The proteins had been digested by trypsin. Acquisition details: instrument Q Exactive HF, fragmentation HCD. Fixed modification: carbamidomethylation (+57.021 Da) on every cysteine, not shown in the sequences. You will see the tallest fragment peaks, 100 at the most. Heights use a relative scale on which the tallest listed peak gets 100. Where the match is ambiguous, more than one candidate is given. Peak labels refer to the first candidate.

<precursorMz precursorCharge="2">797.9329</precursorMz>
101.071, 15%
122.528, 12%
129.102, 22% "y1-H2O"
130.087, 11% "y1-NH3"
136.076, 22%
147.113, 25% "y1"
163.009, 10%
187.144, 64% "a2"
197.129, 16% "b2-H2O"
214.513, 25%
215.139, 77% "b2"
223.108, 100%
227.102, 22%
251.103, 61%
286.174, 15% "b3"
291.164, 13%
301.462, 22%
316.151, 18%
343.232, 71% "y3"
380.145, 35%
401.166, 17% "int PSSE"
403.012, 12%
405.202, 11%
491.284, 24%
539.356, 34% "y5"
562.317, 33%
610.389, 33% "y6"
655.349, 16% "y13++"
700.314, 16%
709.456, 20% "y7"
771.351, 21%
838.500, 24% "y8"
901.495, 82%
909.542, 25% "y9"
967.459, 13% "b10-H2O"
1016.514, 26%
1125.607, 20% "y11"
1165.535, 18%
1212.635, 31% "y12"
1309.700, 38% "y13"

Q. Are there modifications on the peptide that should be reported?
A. Nope.

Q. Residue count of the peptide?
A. Peptide length = 16 residues.

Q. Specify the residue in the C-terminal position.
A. Lysine, K.

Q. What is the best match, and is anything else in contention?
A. TLAPSSEAEVAPVPVK
Estimated probability: 0.90
Alternatives: none